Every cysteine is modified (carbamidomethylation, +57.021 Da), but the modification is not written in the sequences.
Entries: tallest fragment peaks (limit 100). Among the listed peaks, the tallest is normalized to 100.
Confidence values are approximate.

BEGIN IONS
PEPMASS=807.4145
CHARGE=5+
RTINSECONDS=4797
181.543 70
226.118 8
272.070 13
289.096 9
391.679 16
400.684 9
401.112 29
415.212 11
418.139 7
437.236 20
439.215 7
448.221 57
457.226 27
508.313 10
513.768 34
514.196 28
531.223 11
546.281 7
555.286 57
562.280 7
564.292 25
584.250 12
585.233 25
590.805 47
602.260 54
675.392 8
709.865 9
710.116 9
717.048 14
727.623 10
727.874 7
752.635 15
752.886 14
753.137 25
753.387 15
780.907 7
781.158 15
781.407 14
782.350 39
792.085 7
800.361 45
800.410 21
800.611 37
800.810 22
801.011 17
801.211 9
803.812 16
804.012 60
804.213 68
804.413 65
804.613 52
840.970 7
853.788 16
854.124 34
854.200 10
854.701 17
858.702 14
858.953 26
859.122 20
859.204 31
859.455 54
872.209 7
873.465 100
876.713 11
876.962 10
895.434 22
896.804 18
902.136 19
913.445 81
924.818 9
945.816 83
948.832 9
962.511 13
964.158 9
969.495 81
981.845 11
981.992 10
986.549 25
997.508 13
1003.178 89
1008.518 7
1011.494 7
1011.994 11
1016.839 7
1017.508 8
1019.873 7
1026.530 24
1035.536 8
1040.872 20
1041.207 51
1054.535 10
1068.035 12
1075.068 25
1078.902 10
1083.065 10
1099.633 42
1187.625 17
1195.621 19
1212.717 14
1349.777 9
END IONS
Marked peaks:
ion	m/z
y7	873.465
y26(3+)	1003.178
y24(3+)	945.816
y25(3+)	969.495
b8	913.445
precursor-NH3(5+) 13C	804.213
precursor-NH3(5+) 13C2	804.413
precursor-NH3(5+)	804.012
b5	602.260
precursor-NH3(5+) 13C3	804.613
y27(3+) 13C	1041.207
b7	800.361
y9	1099.633
b7-H2O	782.350
y22(3+) 13C	854.124
b3-NH3	401.112
b4-NH3	514.196
y8	986.549
y18(2+)	1075.068
b5-NH3	585.233
b9	1026.530
b8-H2O	895.434
y27(3+)	1040.872
y7(2+)	437.236
y23(3+)	896.804
y20(2+)	1187.625
precursor-H2O(5+)	803.812
y22(3+)	853.788
y10	1212.717
y18(3+)	717.048
b2-NH3	272.070
y16(2+)	962.511
b5-H2O	584.250
y3	415.212
b4	531.223
y11	1349.777
b2	289.096
y11(2+)	675.392
int PQ	226.118
y20(3+)	792.085
b3	418.139
b9-H2O	1008.518
y4	562.280
y14(2+)	840.970
Peptide: QCELAPTLLTAM[+15.9949]EGKPQPQQDSLMHLLIPTLFHMK (98%)
Error: +0.4 ppm
Cleavages seen: 22 of 34
Protein's organism: Homo sapiens
Neutral mass: 4032.036 Da
Residues whose order the peaks leave open: Q1-C2, P6-T7, G14-K15, P16-Q17, P18-Q19, Q20-D21, S22-M24, P29-L31, H33-K35

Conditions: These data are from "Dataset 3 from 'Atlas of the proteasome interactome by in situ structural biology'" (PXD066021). The material is from Homo sapiens. Sample details: strain: HCT116; material: cells; genotype: RPN11 biotin-TEV tagged knock-in; treatment: in situ SDA UV crosslinking. The peptides result from digestion with trypsin. The mass spectrometer was Orbitrap Eclipse.